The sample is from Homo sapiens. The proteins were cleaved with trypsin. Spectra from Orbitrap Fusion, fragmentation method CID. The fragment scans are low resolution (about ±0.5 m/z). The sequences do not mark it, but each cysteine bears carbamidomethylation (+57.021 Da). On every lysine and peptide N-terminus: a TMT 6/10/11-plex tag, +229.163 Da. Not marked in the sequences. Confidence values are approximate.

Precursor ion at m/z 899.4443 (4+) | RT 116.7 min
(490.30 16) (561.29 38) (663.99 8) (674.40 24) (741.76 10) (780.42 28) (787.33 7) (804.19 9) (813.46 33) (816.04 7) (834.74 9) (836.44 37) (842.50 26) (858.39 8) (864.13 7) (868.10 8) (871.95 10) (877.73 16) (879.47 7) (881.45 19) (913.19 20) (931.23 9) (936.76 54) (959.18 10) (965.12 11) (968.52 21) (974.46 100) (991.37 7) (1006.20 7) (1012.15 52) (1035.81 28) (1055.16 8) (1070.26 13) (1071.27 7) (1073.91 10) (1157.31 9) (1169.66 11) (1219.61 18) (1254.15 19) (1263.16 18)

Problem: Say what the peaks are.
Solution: 490.30 y2; 561.29 y3; 674.40 y4; 787.33 y5; 858.39 y6; 1055.16 y17++; 836.44 y20+++; 879.47 y21+++; 663.99 b10++; 991.37 b15++; 780.42 b18+++; 1219.61 b19++; 813.46 b19+++; 1263.16 b20++; 842.50 b20+++; 913.19 b22+++; 936.76 b23+++; 974.46 b24+++; 1012.15 b25+++; 1035.81 b26+++; 1073.91 b27+++; 1254.15 y20++ or b20-H2O++

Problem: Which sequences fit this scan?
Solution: TALLESDEHTCPTCHQNDVSPDALIANK (confidence 99%)

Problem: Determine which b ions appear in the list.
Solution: b10, b15, b18, b19, b20, b22, b23, b24, b25, b26 and b27.

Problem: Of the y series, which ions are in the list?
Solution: y2, y3, y4, y5, y6, y17, y20 and y21.

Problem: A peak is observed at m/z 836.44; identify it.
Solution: For m/z 836.44, the assignment is y20+++: the last 20 residues (HTCPTCHQNDVSPDALIANK), charge 3+.